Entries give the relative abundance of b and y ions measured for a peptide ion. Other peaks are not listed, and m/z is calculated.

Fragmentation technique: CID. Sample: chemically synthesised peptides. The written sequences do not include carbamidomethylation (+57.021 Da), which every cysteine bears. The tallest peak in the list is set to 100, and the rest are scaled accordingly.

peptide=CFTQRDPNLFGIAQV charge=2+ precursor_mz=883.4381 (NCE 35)
m/z:246.145 | ab:1 | ann:y2; m/z:308.106 | ab:2 | ann:b2; m/z:317.182 | ab:13 | ann:y3; m/z:409.154 | ab:3 | ann:b3; m/z:430.266 | ab:3 | ann:y4;
m/z:453.200 | ab:2 | ann:b7^2; m/z:487.287 | ab:19 | ann:y5; m/z:510.222 | ab:2 | ann:b8^2; m/z:537.213 | ab:2 | ann:b4; m/z:566.764 | ab:3 | ann:b9^2;
m/z:615.336 | ab:1 | ann:y11^2; m/z:634.356 | ab:27 | ann:y6; m/z:640.298 | ab:8 | ann:b10^2; m/z:668.809 | ab:41 | ann:b11^2; m/z:679.365 | ab:3 | ann:y12^2;
m/z:693.314 | ab:16 | ann:b5; m/z:725.351 | ab:65 | ann:b12^2; m/z:729.889 | ab:5 | ann:y13^2; m/z:747.440 | ab:13 | ann:y7; m/z:760.869 | ab:57 | ann:b13^2;
m/z:803.423 | ab:2 | ann:y14^2; m/z:808.341 | ab:35 | ann:b6; m/z:824.899 | ab:100 | ann:b14^2; m/z:861.483 | ab:7 | ann:y8; m/z:905.393 | ab:1 | ann:b7;
m/z:958.536 | ab:22 | ann:y9; m/z:1019.436 | ab:11 | ann:b8; m/z:1073.563 | ab:8 | ann:y10; m/z:1132.520 | ab:48 | ann:b9; m/z:1229.664 | ab:5 | ann:y11;
m/z:1279.589 | ab:68 | ann:b10; m/z:1336.610 | ab:8 | ann:b11; m/z:1357.722 | ab:3 | ann:y12; m/z:1449.694 | ab:54 | ann:b12; m/z:1458.770 | ab:3 | ann:y13;
m/z:1520.731 | ab:28 | ann:b13; m/z:1605.838 | ab:1 | ann:y14

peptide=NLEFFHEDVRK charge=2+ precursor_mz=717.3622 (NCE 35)
m/z:228.134 | ab:8 | ann:b2; m/z:303.214 | ab:4 | ann:y2; m/z:323.680 | ab:1 | ann:y5^2; m/z:357.177 | ab:15 | ann:b3; m/z:392.209 | ab:2 | ann:y6^2;
m/z:402.282 | ab:65 | ann:y3; m/z:459.211 | ab:4 | ann:b7^2; m/z:465.743 | ab:1 | ann:y7^2; m/z:504.245 | ab:8 | ann:b4; m/z:516.725 | ab:1 | ann:b8^2;
m/z:517.309 | ab:11 | ann:y4; m/z:539.277 | ab:16 | ann:y8^2; m/z:566.259 | ab:1 | ann:b9^2; m/z:603.799 | ab:26 | ann:y9^2; m/z:644.309 | ab:29 | ann:b10^2;
m/z:646.352 | ab:15 | ann:y5; m/z:651.314 | ab:6 | ann:b5; m/z:660.341 | ab:11 | ann:y10^2; m/z:783.411 | ab:34 | ann:y6; m/z:788.373 | ab:13 | ann:b6;
m/z:917.415 | ab:13 | ann:b7; m/z:930.479 | ab:37 | ann:y7; m/z:1032.442 | ab:100 | ann:b8; m/z:1077.548 | ab:29 | ann:y8; m/z:1131.510 | ab:8 | ann:b9;
m/z:1206.590 | ab:12 | ann:y9; m/z:1287.612 | ab:1 | ann:b10

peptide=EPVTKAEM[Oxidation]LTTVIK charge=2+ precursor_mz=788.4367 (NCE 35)
m/z:227.103 | ab:1 | ann:b2; m/z:260.197 | ab:7 | ann:y2; m/z:326.171 | ab:2 | ann:b3; m/z:359.265 | ab:3 | ann:y3; m/z:378.200 | ab:1 | ann:b7^2;
m/z:411.244 | ab:2 | ann:y7^2; m/z:427.219 | ab:4 | ann:b4; m/z:460.313 | ab:9 | ann:y4; m/z:511.284 | ab:3 | ann:y9^2; m/z:555.314 | ab:3 | ann:b5;
m/z:561.361 | ab:8 | ann:y5; m/z:609.308 | ab:5 | ann:b11^2; m/z:625.855 | ab:12 | ann:y11^2; m/z:626.351 | ab:14 | ann:b6; m/z:658.842 | ab:5 | ann:b12^2;
m/z:674.445 | ab:79 | ann:y6; m/z:675.389 | ab:86 | ann:y12^2; m/z:715.384 | ab:6 | ann:b13^2; m/z:723.915 | ab:100 | ann:y13^2; m/z:755.393 | ab:15 | ann:b7;
m/z:821.480 | ab:9 | ann:y7; m/z:902.429 | ab:26 | ann:b8; m/z:950.523 | ab:17 | ann:y8; m/z:1015.513 | ab:2 | ann:b9; m/z:1021.560 | ab:36 | ann:y9;
m/z:1116.561 | ab:5 | ann:b10; m/z:1149.655 | ab:10 | ann:y10; m/z:1217.608 | ab:1 | ann:b11; m/z:1250.702 | ab:7 | ann:y11; m/z:1316.677 | ab:6 | ann:b12;
m/z:1349.771 | ab:18 | ann:y12; m/z:1429.761 | ab:8 | ann:b13; m/z:1446.824 | ab:1 | ann:y13

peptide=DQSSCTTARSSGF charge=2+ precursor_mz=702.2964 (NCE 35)
m/z:223.108 | ab:11 | ann:y2; m/z:244.093 | ab:34 | ann:b2; m/z:310.140 | ab:8 | ann:y3; m/z:331.125 | ab:15 | ann:b3; m/z:363.182 | ab:2 | ann:y7^2;
m/z:397.172 | ab:23 | ann:y4; m/z:418.157 | ab:7 | ann:b4; m/z:493.722 | ab:4 | ann:y9^2; m/z:504.214 | ab:5 | ann:b9^2; m/z:537.238 | ab:23 | ann:y10^2;
m/z:547.730 | ab:5 | ann:b10^2; m/z:553.273 | ab:100 | ann:y5; m/z:578.188 | ab:14 | ann:b5; m/z:580.754 | ab:41 | ann:y11^2; m/z:591.246 | ab:43 | ann:b11^2;
m/z:619.757 | ab:40 | ann:b12^2; m/z:624.310 | ab:73 | ann:y6; m/z:644.783 | ab:30 | ann:y12^2; m/z:679.235 | ab:34 | ann:b6; m/z:725.358 | ab:57 | ann:y7;
m/z:780.283 | ab:13 | ann:b7; m/z:826.405 | ab:63 | ann:y8; m/z:851.320 | ab:25 | ann:b8; m/z:986.436 | ab:58 | ann:y9; m/z:1007.421 | ab:74 | ann:b9;
m/z:1073.468 | ab:64 | ann:y10; m/z:1094.453 | ab:29 | ann:b10; m/z:1160.500 | ab:92 | ann:y11; m/z:1181.485 | ab:20 | ann:b11; m/z:1238.507 | ab:4 | ann:b12

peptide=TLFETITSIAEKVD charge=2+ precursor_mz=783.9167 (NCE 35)
m/z:233.113 | ab:3 | ann:y2; m/z:361.208 | ab:12 | ann:y3; m/z:362.207 | ab:5 | ann:b3; m/z:381.206 | ab:1 | ann:y7^2; m/z:488.271 | ab:1 | ann:y9^2;
m/z:490.251 | ab:7 | ann:y4; m/z:491.250 | ab:8 | ann:b4; m/z:538.795 | ab:1 | ann:y10^2; m/z:561.288 | ab:17 | ann:y5; m/z:592.298 | ab:5 | ann:b5;
m/z:603.317 | ab:2 | ann:y11^2; m/z:667.864 | ab:93 | ann:b12^2; m/z:674.372 | ab:9 | ann:y6; m/z:676.851 | ab:13 | ann:y12^2; m/z:705.382 | ab:21 | ann:b6;
m/z:717.398 | ab:100 | ann:b13^2; m/z:733.393 | ab:2 | ann:y13^2; m/z:761.404 | ab:19 | ann:y7; m/z:806.429 | ab:10 | ann:b7; m/z:862.452 | ab:18 | ann:y8;
m/z:893.461 | ab:4 | ann:b8; m/z:975.536 | ab:5 | ann:y9; m/z:1006.546 | ab:12 | ann:b9; m/z:1076.583 | ab:7 | ann:y10; m/z:1077.583 | ab:13 | ann:b10;
m/z:1205.626 | ab:4 | ann:y11; m/z:1206.625 | ab:40 | ann:b11; m/z:1334.720 | ab:36 | ann:b12; m/z:1352.694 | ab:5 | ann:y12; m/z:1433.789 | ab:1 | ann:b13;
m/z:1465.778 | ab:1 | ann:y13

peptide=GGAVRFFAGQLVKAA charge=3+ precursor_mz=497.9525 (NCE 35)
m/z:161.092 | ab:7 | ann:y2; m/z:186.087 | ab:11 | ann:b3; m/z:221.132 | ab:1 | ann:b5^2; m/z:251.173 | ab:7 | ann:y5^2; m/z:285.156 | ab:5 | ann:b4;
m/z:289.187 | ab:31 | ann:y3; m/z:315.203 | ab:8 | ann:y6^2; m/z:343.713 | ab:31 | ann:y7^2; m/z:368.200 | ab:27 | ann:b7^2; m/z:379.232 | ab:18 | ann:y8^2;
m/z:388.255 | ab:100 | ann:y4; m/z:403.719 | ab:48 | ann:b8^2; m/z:432.230 | ab:21 | ann:b9^2; m/z:441.257 | ab:41 | ann:b5; m/z:452.766 | ab:17 | ann:y9^2;
m/z:501.340 | ab:5 | ann:y5; m/z:526.300 | ab:4 | ann:y10^2; m/z:552.801 | ab:91 | ann:b11^2; m/z:588.325 | ab:16 | ann:b6; m/z:602.335 | ab:63 | ann:b12^2;
m/z:604.351 | ab:27 | ann:y11^2; m/z:629.398 | ab:17 | ann:y6; m/z:653.885 | ab:19 | ann:y12^2; m/z:666.383 | ab:52 | ann:b13^2; m/z:686.420 | ab:27 | ann:y7;
m/z:701.901 | ab:78 | ann:b14^2; m/z:735.394 | ab:22 | ann:b7; m/z:757.457 | ab:15 | ann:y8; m/z:806.431 | ab:38 | ann:b8; m/z:863.452 | ab:13 | ann:b9;
m/z:904.525 | ab:1 | ann:y9; m/z:991.511 | ab:8 | ann:b10; m/z:1051.594 | ab:1 | ann:y10; m/z:1104.595 | ab:2 | ann:b11; m/z:1203.663 | ab:6 | ann:b12

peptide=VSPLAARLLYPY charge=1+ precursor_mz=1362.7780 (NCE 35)
m/z:397.245 | ab:1 | ann:b4; m/z:442.197 | ab:1 | ann:y3; m/z:468.282 | ab:3 | ann:b5; m/z:539.319 | ab:5 | ann:b6; m/z:555.281 | ab:1 | ann:y4;
m/z:668.365 | ab:1 | ann:y5; m/z:695.420 | ab:44 | ann:b7; m/z:808.504 | ab:15 | ann:b8; m/z:824.466 | ab:8 | ann:y6; m/z:895.504 | ab:9 | ann:y7;
m/z:921.588 | ab:35 | ann:b9; m/z:966.541 | ab:9 | ann:y8; m/z:1079.625 | ab:3 | ann:y9; m/z:1084.651 | ab:100 | ann:b10; m/z:1176.678 | ab:31 | ann:y10;
m/z:1181.704 | ab:32 | ann:b11; m/z:1263.710 | ab:4 | ann:y11